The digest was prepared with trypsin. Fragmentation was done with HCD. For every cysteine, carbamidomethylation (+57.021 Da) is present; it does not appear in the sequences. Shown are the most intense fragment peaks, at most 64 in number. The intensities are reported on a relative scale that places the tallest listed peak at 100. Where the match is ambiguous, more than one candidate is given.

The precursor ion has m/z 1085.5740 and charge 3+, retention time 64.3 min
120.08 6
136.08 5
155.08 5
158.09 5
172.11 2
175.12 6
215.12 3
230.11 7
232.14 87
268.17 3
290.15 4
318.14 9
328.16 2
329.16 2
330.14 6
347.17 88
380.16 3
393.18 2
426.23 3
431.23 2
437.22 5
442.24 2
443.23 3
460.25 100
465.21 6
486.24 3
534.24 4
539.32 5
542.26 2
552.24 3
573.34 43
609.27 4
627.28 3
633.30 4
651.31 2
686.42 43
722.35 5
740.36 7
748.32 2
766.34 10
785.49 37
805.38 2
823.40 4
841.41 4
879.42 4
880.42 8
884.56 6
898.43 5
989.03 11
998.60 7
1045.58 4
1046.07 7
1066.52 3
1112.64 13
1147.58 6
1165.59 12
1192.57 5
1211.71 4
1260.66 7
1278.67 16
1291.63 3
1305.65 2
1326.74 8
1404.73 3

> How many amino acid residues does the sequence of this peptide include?
The peptide has 30 residues.

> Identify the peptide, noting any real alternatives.
#1 TQYSFITGPAVIPGYFSVDVNNVVLILN[Deamidated]GR [0.99]

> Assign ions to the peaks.
- 120.08: immonium F
- 136.08: immonium Y
- 155.08: int. GP
- 158.09: y1-NH3
- 175.12: y1
- 215.12: y2-NH3
- 230.11: b2
- 232.14: y2
- 268.17: int. PAV
- 318.14: int. PGY
- 328.16: int. VNN
- 329.16: y3-H2O
- 330.14: y3-NH3
- 347.17: y3
- 393.18: b3
- 431.23: int. IPGY
- 442.24: y4-H2O
- 460.25: y4
- 465.21: int. PGYF
- 552.24: int. PGYFS
- 573.34: y5
- 609.27: b5-H2O
- 627.28: b5
- 651.31: int. PGYFSV
- 686.42: y6
- 722.35: b6-H2O
- 740.36: b6
- 785.49: y7
- 823.40: b7-H2O
- 841.41: b7
- 880.42: b8-H2O
- 884.56: y8
- 898.43: b8
- 989.03: y18++
- 998.60: y9
- 1045.58: y19++
- 1066.52: b10
- 1112.64: y10
- 1147.58: b11-H2O
- 1165.59: b11
- 1211.71: y11
- 1260.66: b12-H2O
- 1278.67: b12
- 1326.74: y12

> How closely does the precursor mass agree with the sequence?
-0.7 ppm, based on a calculated m/z of 1085.5747.

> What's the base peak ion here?
The ion y4 gives the peak at m/z 460.25; it corresponds to the last 4 residues (LNGR), charge 1+.

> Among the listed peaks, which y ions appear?
y1, y2, y3, y4, y5, y6, y7, y8, y9, y10, y11, y12, y18 and y19.

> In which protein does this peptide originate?
Ribitol-5-phosphate xylosyltransferase 1 (RXYLT1, Q9Y2B1), residues 140 to 169.